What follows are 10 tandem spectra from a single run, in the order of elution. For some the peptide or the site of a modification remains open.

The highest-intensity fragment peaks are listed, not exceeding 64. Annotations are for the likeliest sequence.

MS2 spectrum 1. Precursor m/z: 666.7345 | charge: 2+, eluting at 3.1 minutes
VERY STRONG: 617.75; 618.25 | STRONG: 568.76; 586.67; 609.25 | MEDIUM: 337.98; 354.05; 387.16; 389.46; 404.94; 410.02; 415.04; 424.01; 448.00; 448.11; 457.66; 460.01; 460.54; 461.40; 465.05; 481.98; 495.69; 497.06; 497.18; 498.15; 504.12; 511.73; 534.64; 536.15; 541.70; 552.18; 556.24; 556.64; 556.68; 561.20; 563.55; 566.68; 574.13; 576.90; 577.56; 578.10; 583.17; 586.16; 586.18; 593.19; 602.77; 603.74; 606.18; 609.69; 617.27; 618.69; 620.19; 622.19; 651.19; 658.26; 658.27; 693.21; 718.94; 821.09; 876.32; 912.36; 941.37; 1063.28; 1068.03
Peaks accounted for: 536.15 (b5), 617.75 (parent-98^2), 618.25 (parent-98^2 iso1), 941.37 (y9)
Best match: S[Phospho]HSGSSSPS[Phospho]PSR
Match probability: 0.20
Lower-ranked matches: S[Phospho]HSGSSS[Phospho]PSPSR, 0.15; S[Phospho]HSGSSSPSPS[Phospho]R, 0.05; S[Phospho]HSGSS[Phospho]SPSPSR, 0.05
The site of the modification is ambiguous.

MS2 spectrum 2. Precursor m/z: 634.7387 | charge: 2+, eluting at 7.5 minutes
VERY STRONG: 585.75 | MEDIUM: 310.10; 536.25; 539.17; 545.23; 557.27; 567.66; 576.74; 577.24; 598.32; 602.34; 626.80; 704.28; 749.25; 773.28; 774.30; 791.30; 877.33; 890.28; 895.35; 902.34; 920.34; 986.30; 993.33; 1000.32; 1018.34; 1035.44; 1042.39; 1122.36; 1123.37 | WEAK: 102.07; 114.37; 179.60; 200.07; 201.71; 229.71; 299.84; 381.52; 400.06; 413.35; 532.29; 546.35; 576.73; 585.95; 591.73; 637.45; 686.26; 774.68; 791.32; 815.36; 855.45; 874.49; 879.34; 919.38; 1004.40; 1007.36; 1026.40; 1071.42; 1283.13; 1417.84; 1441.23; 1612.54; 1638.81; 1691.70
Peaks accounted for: 536.25 (b5-98), 585.75 (parent-98^2), 704.28 (y6-98), 749.25 (b6), 791.30 (y7-98), 895.35 (b8-98), 920.34 (y8-98), 993.33 (b8), 1000.32 (y8-18), 1018.34 (y8), 1122.36 (b9)
Best match: HLESS[Phospho]DEDEK
Match probability: 0.90
Lower-ranked matches: HLES[Phospho]SDEDEK, 0.10
The site of the modification is ambiguous.
Molecular formula: C47H74N13O26P | Cleavages seen: 4 of 9

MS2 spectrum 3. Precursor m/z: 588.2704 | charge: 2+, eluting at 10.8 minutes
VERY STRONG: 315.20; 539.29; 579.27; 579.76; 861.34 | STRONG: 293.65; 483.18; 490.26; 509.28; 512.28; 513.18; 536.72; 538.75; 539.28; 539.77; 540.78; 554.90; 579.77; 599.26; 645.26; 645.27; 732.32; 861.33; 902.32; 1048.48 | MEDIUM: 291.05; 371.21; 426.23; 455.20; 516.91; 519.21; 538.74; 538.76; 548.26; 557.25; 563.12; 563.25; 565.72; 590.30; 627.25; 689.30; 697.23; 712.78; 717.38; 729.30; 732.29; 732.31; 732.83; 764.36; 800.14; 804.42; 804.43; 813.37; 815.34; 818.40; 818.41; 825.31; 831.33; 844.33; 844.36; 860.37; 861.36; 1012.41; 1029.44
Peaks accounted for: 315.20 (y3), 426.23 (y4-18), 539.29 (parent-98^2), 579.27 (parent-18^2), 579.76 (parent-17^2), 627.25 (b5-18), 645.26 (b5), 717.38 (y7), 732.29 (b6), 804.42 (y8), 861.34 (b7), 1012.41 (b9-17), 1029.44 (b9)
Best match: KY[Phospho]SSVSEPAK
Match probability: 0.99
Molecular formula: C48H79N12O20P | Cleavages seen: 6 of 9 | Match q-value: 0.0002

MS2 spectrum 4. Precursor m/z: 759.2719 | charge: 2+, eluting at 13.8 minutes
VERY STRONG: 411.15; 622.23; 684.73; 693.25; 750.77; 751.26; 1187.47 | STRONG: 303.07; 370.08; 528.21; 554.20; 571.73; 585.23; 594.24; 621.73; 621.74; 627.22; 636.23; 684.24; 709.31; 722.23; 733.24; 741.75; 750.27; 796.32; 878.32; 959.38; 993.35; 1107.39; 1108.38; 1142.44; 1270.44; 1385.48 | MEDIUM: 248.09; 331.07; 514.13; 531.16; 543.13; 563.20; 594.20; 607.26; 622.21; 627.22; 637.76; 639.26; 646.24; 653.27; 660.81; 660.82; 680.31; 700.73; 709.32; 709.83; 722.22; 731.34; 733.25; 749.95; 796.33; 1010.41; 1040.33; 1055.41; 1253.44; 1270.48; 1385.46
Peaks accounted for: 248.09 (y2), 303.07 (a2), 331.07 (b2), 370.08 (b3-18), 411.15 (y3), 528.21 (y8-18^2), 554.20 (b9^2), 585.23 (y10-18^2), 594.24 (y10^2), 622.21 (y5-18), 627.22 (b10-17^2), 637.76 (y11^2), 684.24 (b11-18^2), 684.73 (b11-17^2), 693.25 (b11^2), 722.22 (b6), 750.27 (parent-18^2), 750.77 (parent-17^2), 796.32 (y6), 878.32 (b7), 959.38 (y7), 993.35 (b8), 1055.41 (y8-18), 1107.39 (b9), 1187.47 (y10), 1253.44 (b10-17), 1270.44 (b10), 1385.48 (b11)
Best match: Y[Phospho]SGGNYRDNYDN
Match probability: 0.99
Molecular formula: C60H81N18O27P | Cleavages seen: 9 of 11 | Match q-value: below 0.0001

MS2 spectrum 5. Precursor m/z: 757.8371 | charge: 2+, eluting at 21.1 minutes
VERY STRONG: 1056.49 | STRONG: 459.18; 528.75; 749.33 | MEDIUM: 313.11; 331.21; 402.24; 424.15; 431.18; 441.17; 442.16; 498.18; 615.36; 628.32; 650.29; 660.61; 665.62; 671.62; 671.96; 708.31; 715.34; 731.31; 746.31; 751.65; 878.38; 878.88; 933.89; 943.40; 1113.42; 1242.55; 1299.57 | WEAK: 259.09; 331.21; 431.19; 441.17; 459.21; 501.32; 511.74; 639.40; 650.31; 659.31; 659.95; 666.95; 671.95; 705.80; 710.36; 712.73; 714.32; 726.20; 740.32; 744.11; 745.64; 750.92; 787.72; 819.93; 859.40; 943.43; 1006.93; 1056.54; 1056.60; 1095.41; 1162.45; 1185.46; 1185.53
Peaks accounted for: 313.11 (b4-17), 331.21 (y3), 402.24 (y4), 441.17 (b5-18), 442.16 (b5-17), 459.18 (b5), 501.32 (y5), 528.75 (y9^2), 615.36 (y6), 650.29 (y12^2), 705.80 (y13-17^2), 714.32 (y13^2), 749.33 (parent-17^2), 1056.49 (y9), 1095.41 (b10-18), 1113.42 (b10), 1185.53 (y10), 1242.55 (y11), 1299.57 (y12)
Best match: SQGGEPTY[Phospho]NVAVGR
Match probability: 0.98
Molecular formula: C60H96N19O25P | Cleavages seen: 9 of 13

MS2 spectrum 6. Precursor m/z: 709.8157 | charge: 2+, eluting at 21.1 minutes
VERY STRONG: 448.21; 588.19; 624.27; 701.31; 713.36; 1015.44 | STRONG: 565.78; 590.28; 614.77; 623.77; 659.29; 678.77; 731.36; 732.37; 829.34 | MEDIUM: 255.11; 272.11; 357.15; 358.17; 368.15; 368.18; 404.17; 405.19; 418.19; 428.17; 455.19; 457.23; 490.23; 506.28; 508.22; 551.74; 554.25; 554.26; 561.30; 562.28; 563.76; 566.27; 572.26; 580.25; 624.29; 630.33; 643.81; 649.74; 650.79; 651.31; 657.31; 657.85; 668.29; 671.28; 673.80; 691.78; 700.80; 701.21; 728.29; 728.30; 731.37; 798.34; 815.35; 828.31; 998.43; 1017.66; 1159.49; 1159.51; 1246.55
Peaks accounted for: 404.17 (b5), 448.21 (y4), 551.74 (y10^2), 561.30 (y5), 562.28 (a7), 572.26 (b7-18), 580.25 (y11^2), 590.28 (b7), 614.77 (y12-18^2), 623.77 (y12^2), 630.33 (y6-98), 659.29 (y13^2), 700.80 (parent-18^2), 701.31 (parent-17^2), 728.30 (y6), 731.37 (y7-98), 829.34 (y7), 998.43 (y9-17), 1015.44 (y9), 1159.49 (y11), 1246.55 (y12)
Best match: TASGSSVTS[Phospho]LDGTR
Match probability: 0.95
Molecular formula: C52H92N17O27P | Cleavages seen: 9 of 13 | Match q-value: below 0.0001

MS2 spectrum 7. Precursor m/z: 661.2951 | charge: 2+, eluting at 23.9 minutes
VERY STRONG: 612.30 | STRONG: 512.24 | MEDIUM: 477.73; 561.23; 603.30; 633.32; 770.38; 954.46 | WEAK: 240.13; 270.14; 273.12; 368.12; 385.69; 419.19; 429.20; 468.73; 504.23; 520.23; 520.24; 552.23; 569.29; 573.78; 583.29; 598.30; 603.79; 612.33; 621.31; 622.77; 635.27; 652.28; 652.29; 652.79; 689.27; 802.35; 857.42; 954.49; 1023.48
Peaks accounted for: 270.14 (b3-98), 273.12 (y2-17), 368.12 (b3), 385.69 (y6^2), 419.19 (y3), 429.20 (y7^2), 468.73 (y8-18^2), 477.73 (y8^2), 512.24 (y9-98^2), 520.23 (y4), 552.23 (y9-18^2), 561.23 (y9^2), 612.30 (parent-98^2), 633.32 (y5), 652.29 (parent-18^2), 652.79 (parent-17^2), 689.27 (b6), 770.38 (y6), 802.35 (b7), 857.42 (y7), 954.46 (y8), 1023.48 (y9-98)
Best match: SLS[Phospho]PSHLTEDR
Match probability: 0.99
Molecular formula: C51H85N16O23P | Cleavages seen: 7 of 10 | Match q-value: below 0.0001

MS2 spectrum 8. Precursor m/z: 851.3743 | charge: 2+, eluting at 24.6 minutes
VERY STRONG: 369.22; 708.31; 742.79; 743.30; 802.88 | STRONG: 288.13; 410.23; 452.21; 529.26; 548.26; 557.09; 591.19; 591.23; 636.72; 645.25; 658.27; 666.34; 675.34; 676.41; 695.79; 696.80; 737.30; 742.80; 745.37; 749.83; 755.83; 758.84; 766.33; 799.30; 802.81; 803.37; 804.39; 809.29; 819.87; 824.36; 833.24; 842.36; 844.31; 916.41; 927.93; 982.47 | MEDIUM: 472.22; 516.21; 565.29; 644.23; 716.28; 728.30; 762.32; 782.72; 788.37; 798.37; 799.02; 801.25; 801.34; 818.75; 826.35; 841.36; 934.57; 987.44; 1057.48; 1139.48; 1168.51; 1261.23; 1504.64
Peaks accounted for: 516.21 (b5-18), 591.23 (b6), 644.23 (y4), 658.27 (y11^2), 842.36 (parent-18^2), 916.41 (b9), 987.44 (b10), 1168.51 (y10)
Best match: ASEVM[Oxidation]GPVEAAPEY[Phospho]R
Match probability: 0.90
Molecular formula: C69H109N18O28PS | Cleavages seen: 6 of 14 | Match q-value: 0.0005

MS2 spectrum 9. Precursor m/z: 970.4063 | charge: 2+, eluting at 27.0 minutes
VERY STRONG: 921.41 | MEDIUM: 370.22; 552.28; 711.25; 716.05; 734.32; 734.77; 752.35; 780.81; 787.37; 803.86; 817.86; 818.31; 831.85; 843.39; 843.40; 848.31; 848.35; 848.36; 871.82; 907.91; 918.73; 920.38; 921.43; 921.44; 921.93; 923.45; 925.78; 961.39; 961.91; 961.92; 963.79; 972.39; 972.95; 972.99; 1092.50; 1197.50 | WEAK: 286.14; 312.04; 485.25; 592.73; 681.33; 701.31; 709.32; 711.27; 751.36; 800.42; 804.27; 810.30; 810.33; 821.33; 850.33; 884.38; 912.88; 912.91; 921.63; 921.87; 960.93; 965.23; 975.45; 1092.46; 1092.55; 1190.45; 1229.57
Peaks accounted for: 711.27 (b6), 751.36 (y6), 843.39 (y14^2), 848.31 (b7), 848.36 (b15-98^2), 921.41 (parent-98^2), 961.39 (parent-18^2), 1092.50 (y9)
Best match: S[Phospho]SLVDEHPEDAEFEQK
Match probability: 0.75
Lower-ranked matches: SS[Phospho]LVDEHPEDAEFEQK, 0.15
The site of the modification is ambiguous.

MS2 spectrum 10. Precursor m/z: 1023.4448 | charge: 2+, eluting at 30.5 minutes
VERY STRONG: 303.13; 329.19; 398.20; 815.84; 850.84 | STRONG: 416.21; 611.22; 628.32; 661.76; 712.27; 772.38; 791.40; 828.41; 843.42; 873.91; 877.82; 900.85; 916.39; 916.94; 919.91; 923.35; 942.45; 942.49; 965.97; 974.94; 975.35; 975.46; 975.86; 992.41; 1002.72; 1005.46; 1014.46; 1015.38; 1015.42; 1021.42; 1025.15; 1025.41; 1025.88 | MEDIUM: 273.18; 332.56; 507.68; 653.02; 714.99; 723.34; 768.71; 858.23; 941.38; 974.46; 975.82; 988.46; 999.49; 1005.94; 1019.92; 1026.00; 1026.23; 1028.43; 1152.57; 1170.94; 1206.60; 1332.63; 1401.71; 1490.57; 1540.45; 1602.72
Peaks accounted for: 303.13 (b3), 329.19 (y3), 398.20 (b4-18), 416.21 (b4), 611.22 (y5), 712.27 (y6), 815.84 (y14^2), 923.35 (y8-18), 941.38 (y8), 942.45 (b9), 974.46 (parent-98^2)
Best match: SQSLPNSLDYTQTS[Phospho]DPGR
Match probability: 0.60
Lower-ranked matches: SQSLPNSLDYTQT[Phospho]SDPGR, 0.20
The site of the modification is ambiguous.

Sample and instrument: Sample source (organism): Homo sapiens. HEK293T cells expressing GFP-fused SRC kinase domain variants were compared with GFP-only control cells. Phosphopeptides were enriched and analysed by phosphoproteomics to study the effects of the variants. Recorded for this sample: strain: HEK293T; material: cell lysate; extract: TiO2 phosphopeptide enrichment. Digestion was done with trypsin.